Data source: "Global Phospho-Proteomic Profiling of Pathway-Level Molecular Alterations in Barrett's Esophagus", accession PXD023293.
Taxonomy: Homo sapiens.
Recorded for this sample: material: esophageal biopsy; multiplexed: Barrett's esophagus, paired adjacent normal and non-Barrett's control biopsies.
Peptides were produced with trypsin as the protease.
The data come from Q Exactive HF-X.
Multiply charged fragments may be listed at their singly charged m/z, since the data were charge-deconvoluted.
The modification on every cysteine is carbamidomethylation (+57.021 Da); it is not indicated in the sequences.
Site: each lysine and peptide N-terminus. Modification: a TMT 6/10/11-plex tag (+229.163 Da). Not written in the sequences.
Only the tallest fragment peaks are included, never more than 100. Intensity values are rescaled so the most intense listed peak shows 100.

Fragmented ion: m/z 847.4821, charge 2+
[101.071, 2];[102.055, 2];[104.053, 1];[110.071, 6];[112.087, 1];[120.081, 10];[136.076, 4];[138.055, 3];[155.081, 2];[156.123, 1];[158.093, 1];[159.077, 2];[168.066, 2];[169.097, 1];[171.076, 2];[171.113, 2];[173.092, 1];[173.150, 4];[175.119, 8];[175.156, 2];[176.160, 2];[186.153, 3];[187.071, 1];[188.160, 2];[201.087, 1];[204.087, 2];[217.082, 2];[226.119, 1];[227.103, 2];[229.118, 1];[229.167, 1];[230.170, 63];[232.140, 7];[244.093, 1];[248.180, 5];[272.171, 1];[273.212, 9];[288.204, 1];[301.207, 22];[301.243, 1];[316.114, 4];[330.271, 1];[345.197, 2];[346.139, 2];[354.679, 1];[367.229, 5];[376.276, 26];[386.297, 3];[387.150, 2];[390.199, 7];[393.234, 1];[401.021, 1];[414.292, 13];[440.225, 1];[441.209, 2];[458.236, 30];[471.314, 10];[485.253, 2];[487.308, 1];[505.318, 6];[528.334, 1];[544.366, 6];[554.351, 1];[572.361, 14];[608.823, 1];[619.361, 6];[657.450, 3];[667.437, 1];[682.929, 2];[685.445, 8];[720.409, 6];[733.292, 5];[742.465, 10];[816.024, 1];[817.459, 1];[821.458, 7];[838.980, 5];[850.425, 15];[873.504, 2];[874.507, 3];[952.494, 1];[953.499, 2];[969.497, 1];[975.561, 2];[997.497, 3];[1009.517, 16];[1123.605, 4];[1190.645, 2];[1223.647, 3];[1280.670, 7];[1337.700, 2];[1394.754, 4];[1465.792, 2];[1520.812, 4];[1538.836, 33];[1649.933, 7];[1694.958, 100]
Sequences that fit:
1) ALGTLGMTTNEK - confident, 99%
Mods: only the fixed ones | Matched intensity: 41% | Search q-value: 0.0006 | Species: Homo sapiens | Order not shown by the fragments: none
Explained peaks:
ion	m/z
y1	376.276
y2	505.318
y3	619.361
y4	720.409
y5	821.458
y6	952.494
y7	1009.517
y9	1223.647
y10	1280.670
b1	301.207
b2	414.292
b3	471.314
b4	572.361
b5	685.445
b6	742.465
b7	873.504
y2-H2O	487.308
b4-H2O	554.351
b5-H2O	667.437
a1	273.212
a2	386.297
a4	544.366
a5	657.450
imm(E)	102.055
imm(M)	104.053
cleaved tag	230.170